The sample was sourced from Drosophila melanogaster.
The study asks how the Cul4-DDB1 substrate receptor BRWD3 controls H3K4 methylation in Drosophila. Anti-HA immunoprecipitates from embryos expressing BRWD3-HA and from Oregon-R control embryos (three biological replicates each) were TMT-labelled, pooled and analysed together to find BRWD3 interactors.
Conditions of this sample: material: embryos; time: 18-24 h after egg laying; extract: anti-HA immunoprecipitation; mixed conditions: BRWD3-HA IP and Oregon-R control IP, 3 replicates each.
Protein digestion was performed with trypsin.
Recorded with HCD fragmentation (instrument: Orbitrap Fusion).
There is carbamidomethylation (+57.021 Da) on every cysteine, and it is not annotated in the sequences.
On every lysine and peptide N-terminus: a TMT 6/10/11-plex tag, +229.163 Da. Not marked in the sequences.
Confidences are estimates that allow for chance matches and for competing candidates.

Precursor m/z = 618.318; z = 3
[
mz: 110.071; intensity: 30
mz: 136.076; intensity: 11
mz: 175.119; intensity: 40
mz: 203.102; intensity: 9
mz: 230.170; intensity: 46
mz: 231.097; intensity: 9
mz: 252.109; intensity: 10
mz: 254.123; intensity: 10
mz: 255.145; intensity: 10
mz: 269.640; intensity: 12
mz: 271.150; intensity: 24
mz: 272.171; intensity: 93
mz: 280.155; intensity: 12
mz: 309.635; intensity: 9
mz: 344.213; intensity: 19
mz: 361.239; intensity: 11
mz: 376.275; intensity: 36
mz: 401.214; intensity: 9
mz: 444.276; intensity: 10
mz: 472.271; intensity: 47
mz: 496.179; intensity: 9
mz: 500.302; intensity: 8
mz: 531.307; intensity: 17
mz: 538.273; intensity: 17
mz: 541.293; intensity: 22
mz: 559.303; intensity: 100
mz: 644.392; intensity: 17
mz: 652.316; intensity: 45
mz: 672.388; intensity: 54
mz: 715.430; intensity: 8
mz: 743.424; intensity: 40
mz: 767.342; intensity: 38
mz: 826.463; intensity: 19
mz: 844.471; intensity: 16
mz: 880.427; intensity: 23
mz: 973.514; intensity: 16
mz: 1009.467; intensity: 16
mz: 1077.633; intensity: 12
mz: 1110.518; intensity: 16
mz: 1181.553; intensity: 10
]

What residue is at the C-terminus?
Arginine (R).

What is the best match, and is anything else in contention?
NQSLATEIDNHEPR 0.99

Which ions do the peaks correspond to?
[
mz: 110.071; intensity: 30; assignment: imm(H)
mz: 136.076; intensity: 11; assignment: unknown
mz: 175.119; intensity: 40; assignment: y1
mz: 203.102; intensity: 9; assignment: internal TE-CO
mz: 230.170; intensity: 46; assignment: intact tag
mz: 231.097; intensity: 9; assignment: internal TE
mz: 252.109; intensity: 10; assignment: internal NH
mz: 254.123; intensity: 10; assignment: unknown
mz: 255.145; intensity: 10; assignment: y2-NH3
mz: 269.640; intensity: 12; assignment: y4(2+)
mz: 271.150; intensity: 24; assignment: unknown
mz: 272.171; intensity: 93; assignment: y2
mz: 280.155; intensity: 12; assignment: unknown
mz: 309.635; intensity: 9; assignment: unknown
mz: 344.213; intensity: 19; assignment: b1
mz: 361.239; intensity: 11; assignment: unknown
mz: 376.275; intensity: 36; assignment: unknown
mz: 401.214; intensity: 9; assignment: y3
mz: 444.276; intensity: 10; assignment: a2
mz: 472.271; intensity: 47; assignment: b2
mz: 496.179; intensity: 9; assignment: internal DNHE
mz: 500.302; intensity: 8; assignment: unknown
mz: 531.307; intensity: 17; assignment: a3
mz: 538.273; intensity: 17; assignment: y4
mz: 541.293; intensity: 22; assignment: b3-H2O
mz: 559.303; intensity: 100; assignment: b3
mz: 644.392; intensity: 17; assignment: a4
mz: 652.316; intensity: 45; assignment: y5
mz: 672.388; intensity: 54; assignment: b4
mz: 715.430; intensity: 8; assignment: a5
mz: 743.424; intensity: 40; assignment: b5
mz: 767.342; intensity: 38; assignment: y6
mz: 826.463; intensity: 19; assignment: b6-H2O
mz: 844.471; intensity: 16; assignment: b6
mz: 880.427; intensity: 23; assignment: y7
mz: 973.514; intensity: 16; assignment: b7
mz: 1009.467; intensity: 16; assignment: y8
mz: 1077.633; intensity: 12; assignment: unknown
mz: 1110.518; intensity: 16; assignment: y9
mz: 1181.553; intensity: 10; assignment: y10
]

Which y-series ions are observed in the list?
y1, y2, y3, y4, y5, y6, y7, y8, y9 and y10.

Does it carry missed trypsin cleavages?
None were missed.